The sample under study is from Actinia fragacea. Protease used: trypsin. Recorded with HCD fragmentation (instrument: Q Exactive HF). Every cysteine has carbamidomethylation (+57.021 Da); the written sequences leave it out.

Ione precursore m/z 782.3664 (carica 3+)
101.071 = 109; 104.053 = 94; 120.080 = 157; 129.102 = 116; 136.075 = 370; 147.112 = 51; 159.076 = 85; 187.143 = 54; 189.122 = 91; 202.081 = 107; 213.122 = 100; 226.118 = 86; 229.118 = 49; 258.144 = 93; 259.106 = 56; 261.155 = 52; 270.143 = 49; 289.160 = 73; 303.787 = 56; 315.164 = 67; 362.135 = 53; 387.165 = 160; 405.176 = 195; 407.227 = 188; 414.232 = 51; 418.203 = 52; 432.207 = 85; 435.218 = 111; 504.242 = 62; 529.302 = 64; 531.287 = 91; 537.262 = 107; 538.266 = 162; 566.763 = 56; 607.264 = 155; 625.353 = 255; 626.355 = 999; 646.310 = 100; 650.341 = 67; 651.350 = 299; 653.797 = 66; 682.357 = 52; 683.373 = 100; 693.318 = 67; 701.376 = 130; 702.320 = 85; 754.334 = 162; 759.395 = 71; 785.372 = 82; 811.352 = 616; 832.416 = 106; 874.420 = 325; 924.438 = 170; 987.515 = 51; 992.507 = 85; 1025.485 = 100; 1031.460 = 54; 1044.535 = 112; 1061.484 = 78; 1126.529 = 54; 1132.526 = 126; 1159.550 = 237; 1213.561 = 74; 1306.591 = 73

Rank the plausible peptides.
KADVSSLMGN(+0.98)GASTTIGFGDSSNK
Chance of being right: 95%

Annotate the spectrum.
{"imm. M": 104.053, "imm. F": 120.080, "y1-H2O": 129.102, "y1": 147.112, "y2": 261.155, "b3": 315.164, "b4": 414.232, "y4": 435.218, "y10-H2O^2": 504.242, "b12^2": 566.763, "y6": 607.264, "b7-H2O": 683.373, "b7": 701.376, "b15-H2O^2": 702.320, "y7": 754.334, "y8": 811.352, "b8": 832.416, "y9": 924.438, "y10": 1025.485, "b11": 1061.484, "y11": 1126.529, "b12": 1132.526, "y12": 1213.561}

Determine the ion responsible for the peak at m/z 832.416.
Assignment for m/z 832.416: b8, i.e. the first 8 residues (KADVSSLM), charge 1+.

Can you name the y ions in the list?
y1, y2, y4, y6, y7, y8, y9, y10, y11 and y12.

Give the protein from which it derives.
Histone-binding protein N1/N2-like isoform X1 (LOC116293519, A0A6P8HW04, Actinia tenebrosa), residues 452 to 475.